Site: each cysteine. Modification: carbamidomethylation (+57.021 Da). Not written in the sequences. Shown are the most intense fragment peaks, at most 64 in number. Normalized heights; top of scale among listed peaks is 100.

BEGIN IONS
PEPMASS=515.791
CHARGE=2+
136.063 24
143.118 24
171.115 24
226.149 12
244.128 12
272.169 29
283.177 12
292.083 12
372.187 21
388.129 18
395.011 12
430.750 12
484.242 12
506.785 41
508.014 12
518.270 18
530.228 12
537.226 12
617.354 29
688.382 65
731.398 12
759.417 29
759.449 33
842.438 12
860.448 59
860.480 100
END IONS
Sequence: AVTAAVEELK [strong]
Chemical formula: C45H79N11O16
Intensity explained: 50%
Taxon: Escherichia coli
Stretches of unproven order: A1-V2, V6-K10
Peak annotations: 143.12: a2, 171.12: b2, 430.75: y8(2+), 506.79: precursor-H2O(2+), 617.35: y5, 688.38: y6, 759.42: y7, 860.48: y8

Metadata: The biological source of the sample is Escherichia coli. Recorded for this sample: extract: phosphopeptide enrichment. The protease used was trypsin. Measured on TripleTOF 5600.